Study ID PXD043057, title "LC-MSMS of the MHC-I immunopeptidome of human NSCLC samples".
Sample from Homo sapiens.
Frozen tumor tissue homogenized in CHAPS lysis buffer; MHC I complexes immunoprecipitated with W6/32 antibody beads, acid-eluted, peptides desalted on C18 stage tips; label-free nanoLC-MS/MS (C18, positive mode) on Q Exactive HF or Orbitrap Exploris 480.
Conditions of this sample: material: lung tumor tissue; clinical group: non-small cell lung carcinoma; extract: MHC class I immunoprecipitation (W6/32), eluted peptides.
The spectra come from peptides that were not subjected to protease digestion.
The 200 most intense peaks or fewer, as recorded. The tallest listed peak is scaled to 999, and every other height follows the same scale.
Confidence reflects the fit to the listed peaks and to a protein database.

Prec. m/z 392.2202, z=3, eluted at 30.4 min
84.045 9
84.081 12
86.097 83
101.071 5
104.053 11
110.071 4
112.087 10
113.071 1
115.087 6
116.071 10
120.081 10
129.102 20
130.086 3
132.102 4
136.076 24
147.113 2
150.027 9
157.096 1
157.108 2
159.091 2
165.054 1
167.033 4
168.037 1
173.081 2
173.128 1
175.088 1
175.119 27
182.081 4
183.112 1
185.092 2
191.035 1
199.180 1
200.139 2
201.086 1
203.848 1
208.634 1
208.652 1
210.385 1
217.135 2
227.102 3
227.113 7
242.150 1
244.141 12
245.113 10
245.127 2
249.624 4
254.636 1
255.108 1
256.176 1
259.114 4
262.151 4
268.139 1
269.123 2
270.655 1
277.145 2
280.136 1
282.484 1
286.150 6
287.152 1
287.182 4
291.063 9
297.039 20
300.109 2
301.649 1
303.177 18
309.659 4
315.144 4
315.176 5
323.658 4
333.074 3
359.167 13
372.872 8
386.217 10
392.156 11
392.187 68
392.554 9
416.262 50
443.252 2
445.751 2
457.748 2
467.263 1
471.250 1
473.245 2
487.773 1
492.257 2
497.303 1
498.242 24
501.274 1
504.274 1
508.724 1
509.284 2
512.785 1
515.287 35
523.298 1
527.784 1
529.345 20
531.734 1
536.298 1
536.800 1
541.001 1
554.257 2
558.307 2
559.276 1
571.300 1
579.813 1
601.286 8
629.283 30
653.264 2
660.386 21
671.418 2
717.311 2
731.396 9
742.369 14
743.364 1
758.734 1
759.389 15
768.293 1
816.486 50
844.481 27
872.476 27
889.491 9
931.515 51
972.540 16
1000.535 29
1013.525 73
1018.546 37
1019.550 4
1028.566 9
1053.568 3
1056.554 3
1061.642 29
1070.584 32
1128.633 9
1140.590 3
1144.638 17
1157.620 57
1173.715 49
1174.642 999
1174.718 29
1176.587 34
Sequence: SRDRMILQR (prob. 0.99)
Chemical formula: C47H87N19O14S; Mass error: -1.1 ppm; Explained intensity: 69%; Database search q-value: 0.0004; Protein's organism: Homo sapiens; Observed mass: 1173.639 Da
Assignments: y1 175.119 | y2 303.177 | y3 416.262 | y3(2+) 208.634 | y4 529.345 | y5 660.386 | y6 816.486 | y7 931.515 | b2 244.141 | b3 359.167 | b5(2+) 323.658 | b6 759.389 | b7 872.476 | b8 1000.535 | y1-H2O 157.108 | y2-NH3 286.150 | y7-NH3(2+) 457.748 | y8-NH3 1070.584 | b2-NH3 227.113 | b4-NH3 498.242 | b4-NH3(2+) 249.624 | b5-NH3 629.283 | b5-NH3(2+) 315.144 | b6-NH3 742.369 | b8-NH3(2+) 492.257 | a6 731.396 | a7 844.481 | a8 972.540 | precursor-H2O(3+) 386.217 | precursor 1174.642 | internal RDRM 559.276 | immonium Q-NH3 84.045 | immonium L/I 86.097 | immonium Q 101.071 | immonium M 104.053 | immonium R-NH3 112.087 | y2-NH3 13C 287.152